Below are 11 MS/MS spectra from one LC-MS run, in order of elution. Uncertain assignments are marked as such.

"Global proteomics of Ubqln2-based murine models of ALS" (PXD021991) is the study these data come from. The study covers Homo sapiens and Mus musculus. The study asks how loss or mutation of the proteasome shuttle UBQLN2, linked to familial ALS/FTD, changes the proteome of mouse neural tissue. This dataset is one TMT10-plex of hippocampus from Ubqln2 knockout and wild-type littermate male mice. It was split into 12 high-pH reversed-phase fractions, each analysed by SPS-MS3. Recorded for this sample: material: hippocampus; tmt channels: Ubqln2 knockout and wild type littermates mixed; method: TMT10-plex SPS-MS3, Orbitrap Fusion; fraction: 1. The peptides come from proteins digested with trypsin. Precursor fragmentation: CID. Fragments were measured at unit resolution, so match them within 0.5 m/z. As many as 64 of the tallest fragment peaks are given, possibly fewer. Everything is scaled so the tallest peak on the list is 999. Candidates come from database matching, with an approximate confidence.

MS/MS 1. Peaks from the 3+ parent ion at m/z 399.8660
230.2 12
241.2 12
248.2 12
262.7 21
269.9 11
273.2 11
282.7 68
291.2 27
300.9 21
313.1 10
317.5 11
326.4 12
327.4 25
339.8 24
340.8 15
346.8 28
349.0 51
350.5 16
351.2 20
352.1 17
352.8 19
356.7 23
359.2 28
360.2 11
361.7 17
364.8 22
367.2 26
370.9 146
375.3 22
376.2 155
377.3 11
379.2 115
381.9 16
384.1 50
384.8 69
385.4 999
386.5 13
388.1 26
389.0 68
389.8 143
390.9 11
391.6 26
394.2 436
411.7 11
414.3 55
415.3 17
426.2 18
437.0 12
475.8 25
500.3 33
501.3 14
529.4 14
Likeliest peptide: unknown

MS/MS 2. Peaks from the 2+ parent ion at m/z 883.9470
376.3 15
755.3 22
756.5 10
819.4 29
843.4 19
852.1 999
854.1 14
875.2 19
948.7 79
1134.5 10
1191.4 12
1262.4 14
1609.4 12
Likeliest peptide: [TMT6plex]-GAM[Oxidation]AGGEPSQMEK[TMT6plex] 90%
PTMs: a TMT 6/10/11-plex tag on the N-terminus, oxidation on M3 and a TMT 6/10/11-plex tag on K13
Matched intensity: 9%
Backbone bonds with an ion: 1 of 12
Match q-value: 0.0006
Assigned peaks:
819.4 → b7+
948.7 → y6+

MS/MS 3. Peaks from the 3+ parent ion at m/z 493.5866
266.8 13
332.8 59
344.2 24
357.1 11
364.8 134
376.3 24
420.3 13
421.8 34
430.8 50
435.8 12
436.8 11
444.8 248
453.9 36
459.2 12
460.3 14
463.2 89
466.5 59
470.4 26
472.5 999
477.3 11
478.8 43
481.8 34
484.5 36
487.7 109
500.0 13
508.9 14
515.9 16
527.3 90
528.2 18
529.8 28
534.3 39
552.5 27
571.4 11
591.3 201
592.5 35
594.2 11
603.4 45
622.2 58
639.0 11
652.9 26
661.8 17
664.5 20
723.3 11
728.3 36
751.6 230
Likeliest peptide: [TMT6plex]-NFMEHGLM[Oxidation]VR 99%
PTMs: a TMT 6/10/11-plex tag on the N-terminus and oxidation on M8
Matched intensity: 34%
Backbone bonds with an ion: 8 of 9
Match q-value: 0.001
Assigned peaks:
344.2 → b1+
364.8 → y6++
444.8 → b5++
463.2 → a2+
487.7 → prec-H2O+++
529.8 → b7++
534.3 → y4+
591.3 → y5+
603.4 → b8++
622.2 → b3+
652.9 → b9++
728.3 → y6+

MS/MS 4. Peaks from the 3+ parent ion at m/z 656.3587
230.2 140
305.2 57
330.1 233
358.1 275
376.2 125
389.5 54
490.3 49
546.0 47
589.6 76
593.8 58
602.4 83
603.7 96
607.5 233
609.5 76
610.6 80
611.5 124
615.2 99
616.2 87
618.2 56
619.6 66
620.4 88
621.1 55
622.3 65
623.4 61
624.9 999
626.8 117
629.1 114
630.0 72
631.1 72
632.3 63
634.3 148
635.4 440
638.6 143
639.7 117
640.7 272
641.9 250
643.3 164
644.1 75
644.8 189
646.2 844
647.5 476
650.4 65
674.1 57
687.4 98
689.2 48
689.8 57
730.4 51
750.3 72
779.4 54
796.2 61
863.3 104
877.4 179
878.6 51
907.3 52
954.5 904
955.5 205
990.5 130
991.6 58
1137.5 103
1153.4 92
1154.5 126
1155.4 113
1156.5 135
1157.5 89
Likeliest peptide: none found

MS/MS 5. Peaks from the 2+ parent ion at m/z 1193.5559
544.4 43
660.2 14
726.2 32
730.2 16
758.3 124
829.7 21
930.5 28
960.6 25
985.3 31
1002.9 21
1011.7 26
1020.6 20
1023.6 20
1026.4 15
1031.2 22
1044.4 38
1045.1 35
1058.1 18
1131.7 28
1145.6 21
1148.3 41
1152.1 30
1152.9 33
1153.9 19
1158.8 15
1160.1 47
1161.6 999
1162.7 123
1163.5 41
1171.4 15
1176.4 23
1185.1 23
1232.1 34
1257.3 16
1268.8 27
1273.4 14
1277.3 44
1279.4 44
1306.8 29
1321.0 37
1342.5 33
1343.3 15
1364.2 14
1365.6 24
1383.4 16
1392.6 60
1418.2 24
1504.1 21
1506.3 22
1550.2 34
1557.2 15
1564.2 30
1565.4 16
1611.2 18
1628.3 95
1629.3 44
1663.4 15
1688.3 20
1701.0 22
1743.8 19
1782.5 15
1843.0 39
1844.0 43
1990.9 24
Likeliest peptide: [TMT6plex]-AQDVDATNPNYEIM[Oxidation]C[Carbamidomethyl]MIR 50%; alternatively [TMT6plex]-AQDVDATNPNYEIMC[Carbamidomethyl]M[Oxidation]IR 40%
The fragments leave the site open.
Assigned peaks for the first candidate:
544.4 → b3+
726.2 → y5+
758.3 → b5+
930.5 → b7+
1026.4 → b8-H2O+
1044.4 → b8+
1342.5 → y10+
1628.3 → y13+
1629.3 → y13+ iso1

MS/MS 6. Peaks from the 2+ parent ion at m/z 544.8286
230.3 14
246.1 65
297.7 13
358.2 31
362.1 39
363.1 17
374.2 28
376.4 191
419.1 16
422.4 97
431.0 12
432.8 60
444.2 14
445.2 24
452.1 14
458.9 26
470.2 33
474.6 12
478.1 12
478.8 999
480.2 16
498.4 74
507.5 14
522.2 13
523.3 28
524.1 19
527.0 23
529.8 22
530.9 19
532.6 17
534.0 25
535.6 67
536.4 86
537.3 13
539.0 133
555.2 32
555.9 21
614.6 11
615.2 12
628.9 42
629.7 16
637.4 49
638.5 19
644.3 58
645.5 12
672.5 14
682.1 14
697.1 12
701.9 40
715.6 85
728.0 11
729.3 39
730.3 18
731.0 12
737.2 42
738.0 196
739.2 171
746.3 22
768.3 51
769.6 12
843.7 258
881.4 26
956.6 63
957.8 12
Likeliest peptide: no peptide assigned

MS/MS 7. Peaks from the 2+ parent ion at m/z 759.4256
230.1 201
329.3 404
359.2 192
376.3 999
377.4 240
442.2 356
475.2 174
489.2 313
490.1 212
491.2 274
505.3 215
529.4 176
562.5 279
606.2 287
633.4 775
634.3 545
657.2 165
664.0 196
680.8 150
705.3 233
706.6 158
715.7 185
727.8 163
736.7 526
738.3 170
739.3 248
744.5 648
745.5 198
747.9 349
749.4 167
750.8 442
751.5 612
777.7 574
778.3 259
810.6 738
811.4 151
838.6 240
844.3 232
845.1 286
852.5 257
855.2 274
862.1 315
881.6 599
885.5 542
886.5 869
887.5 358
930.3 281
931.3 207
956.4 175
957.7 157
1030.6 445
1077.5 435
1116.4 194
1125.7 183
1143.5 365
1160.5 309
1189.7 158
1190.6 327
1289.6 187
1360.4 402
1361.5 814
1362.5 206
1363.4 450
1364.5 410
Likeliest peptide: [TMT6plex]-EC[Carbamidomethyl]FTYVLK[TMT6plex] 75%; alternatively anything else 25%
Assigned peaks:
359.2 → b1+
376.3 → y1+
377.4 → y1+ iso1
489.2 → y2+
491.2 → a2+
749.4 → b4-H2O+
750.8 → prec-H2O++
751.5 → y4+
852.5 → y5+
930.3 → b5+
931.3 → b5+ iso1

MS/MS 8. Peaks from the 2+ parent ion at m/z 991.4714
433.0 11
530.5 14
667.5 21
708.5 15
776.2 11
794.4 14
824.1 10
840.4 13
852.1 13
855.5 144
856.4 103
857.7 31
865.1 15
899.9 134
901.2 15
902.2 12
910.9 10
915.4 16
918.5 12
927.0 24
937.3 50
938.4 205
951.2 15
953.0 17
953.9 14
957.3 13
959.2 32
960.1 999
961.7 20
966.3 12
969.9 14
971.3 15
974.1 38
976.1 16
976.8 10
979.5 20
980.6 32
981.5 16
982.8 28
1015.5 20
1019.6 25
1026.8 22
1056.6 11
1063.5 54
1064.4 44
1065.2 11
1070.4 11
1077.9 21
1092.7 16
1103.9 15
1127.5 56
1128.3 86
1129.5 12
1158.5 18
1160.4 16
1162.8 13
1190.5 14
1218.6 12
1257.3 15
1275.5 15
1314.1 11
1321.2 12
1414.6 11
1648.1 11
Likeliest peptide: no confident match

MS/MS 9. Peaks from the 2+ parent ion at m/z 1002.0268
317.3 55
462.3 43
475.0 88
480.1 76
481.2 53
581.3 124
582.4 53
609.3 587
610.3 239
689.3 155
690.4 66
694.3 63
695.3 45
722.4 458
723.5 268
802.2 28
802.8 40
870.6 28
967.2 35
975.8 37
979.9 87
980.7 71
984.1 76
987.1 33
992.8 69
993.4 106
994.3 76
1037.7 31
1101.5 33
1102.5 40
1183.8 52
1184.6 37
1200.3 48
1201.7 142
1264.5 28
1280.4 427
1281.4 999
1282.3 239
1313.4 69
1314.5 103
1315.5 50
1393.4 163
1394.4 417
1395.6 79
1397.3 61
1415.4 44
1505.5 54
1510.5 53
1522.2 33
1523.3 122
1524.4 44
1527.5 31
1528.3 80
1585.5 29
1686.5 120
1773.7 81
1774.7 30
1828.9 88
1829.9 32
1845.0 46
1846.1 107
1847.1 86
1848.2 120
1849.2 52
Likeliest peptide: no reliable match

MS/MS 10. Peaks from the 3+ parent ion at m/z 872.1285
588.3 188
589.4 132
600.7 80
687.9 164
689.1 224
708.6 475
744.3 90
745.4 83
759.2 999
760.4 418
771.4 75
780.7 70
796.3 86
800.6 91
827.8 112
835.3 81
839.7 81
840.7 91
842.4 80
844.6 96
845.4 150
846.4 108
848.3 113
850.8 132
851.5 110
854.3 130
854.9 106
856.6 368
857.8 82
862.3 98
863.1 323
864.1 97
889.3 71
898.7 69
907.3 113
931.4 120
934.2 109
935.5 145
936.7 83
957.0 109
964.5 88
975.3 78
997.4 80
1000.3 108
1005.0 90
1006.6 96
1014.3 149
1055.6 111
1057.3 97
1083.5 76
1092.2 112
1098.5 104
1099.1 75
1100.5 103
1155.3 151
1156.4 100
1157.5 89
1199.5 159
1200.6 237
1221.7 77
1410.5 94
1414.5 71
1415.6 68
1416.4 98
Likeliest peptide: unknown

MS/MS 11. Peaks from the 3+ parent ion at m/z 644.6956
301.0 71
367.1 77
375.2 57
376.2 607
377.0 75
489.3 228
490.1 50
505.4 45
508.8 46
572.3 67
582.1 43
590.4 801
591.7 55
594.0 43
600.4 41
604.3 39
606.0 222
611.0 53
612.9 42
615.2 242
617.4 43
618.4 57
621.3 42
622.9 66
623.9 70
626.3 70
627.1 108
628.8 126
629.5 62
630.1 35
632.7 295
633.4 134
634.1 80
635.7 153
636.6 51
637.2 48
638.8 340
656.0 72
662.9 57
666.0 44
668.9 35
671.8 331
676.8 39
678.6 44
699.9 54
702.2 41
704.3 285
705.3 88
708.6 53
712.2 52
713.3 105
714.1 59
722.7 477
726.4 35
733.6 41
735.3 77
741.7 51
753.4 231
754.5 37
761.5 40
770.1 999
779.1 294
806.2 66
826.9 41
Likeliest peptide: [TMT6plex]-MPFVPTNYYTLK[TMT6plex] 90%
PTMs: a TMT 6/10/11-plex tag on the N-terminus and a TMT 6/10/11-plex tag on K12
Matched intensity: 61%
Backbone bonds with an ion: 5 of 11
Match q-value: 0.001
Assigned peaks:
376.2 → y1+
377.0 → y1+ iso1
489.3 → y2+
590.4 → y3+ or b8++
615.2 → y8++
638.8 → prec-H2O+++
671.8 → b9++
704.3 → b4+
705.3 → b4+ iso1
713.3 → b10-H2O++
722.7 → b10++
753.4 → y4+
754.5 → y4+ iso1
770.1 → b11-H2O++
779.1 → b11++